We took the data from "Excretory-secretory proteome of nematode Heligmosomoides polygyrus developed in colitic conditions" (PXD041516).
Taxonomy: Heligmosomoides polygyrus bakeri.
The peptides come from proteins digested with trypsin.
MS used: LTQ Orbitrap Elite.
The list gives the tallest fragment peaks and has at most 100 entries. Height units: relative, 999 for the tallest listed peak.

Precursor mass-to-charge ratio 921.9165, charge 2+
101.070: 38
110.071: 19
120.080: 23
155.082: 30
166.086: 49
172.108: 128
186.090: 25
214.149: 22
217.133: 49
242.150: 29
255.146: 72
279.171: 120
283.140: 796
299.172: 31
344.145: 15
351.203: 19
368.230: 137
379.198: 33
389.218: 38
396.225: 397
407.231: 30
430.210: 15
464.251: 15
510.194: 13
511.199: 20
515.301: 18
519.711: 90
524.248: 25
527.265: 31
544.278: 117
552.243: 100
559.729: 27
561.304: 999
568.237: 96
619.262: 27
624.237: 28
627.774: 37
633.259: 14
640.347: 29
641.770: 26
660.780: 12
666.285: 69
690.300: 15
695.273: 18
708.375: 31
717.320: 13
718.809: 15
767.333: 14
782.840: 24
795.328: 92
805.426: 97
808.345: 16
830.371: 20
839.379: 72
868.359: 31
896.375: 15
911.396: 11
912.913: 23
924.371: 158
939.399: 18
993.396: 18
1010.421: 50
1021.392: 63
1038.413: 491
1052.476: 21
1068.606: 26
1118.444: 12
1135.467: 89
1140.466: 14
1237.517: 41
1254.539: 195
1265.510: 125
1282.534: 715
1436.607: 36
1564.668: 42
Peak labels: 166.086 = y1+; 279.171 = y2+; 407.231 = y3+; 464.251 = y4+; 561.304 = y5+; 708.375 = y6+; 805.426 = y7+; 344.145 = b3+; 552.243 = b5+; 666.285 = b6+; 795.328 = b7+; 924.371 = b8+; 1038.413 = b9+; 519.711 = b9++; 1135.467 = b10+; 568.237 = b10++; 1282.534 = b11+; 641.770 = b11++; 690.300 = b12++; 1436.607 = b13+; 718.809 = b13++; 1564.668 = b14+; 782.840 = b14++; 839.379 = b15++; 389.218 = y3-H2O+; 544.278 = y5-NH3+; 1021.392 = b9-NH3+; 511.199 = b9-NH3++; 1118.444 = b10-NH3+; 559.729 = b10-NH3++; 1265.510 = b11-NH3+; 633.259 = b11-NH3++; 830.371 = b15-H2O++; 524.248 = a5+; 767.333 = a7+; 896.375 = a8+; 1010.421 = a9+; 1254.539 = a11+; 912.913 = parent-H2O++; 155.082 = internal PG; 242.150 = internal QL; 283.140 = internal PGQ; 299.172 = internal GQL; 396.225 = internal PGQL; 430.210 = internal FPGQ; 510.194 = internal HNEE; 527.265 = internal PFPGQ; 640.347 = internal PFPGQL; 101.070 = immonium Q; 110.071 = immonium H; 120.080 = immonium F
Best hit: DDIAHNEENPFPGQLF
Reliability: 99%
Formula: C82H115N21O28
Calculated mass: 1841.8220 Da
Observed mass: 1841.818 Da
Cleavage: one end was not made by the enzyme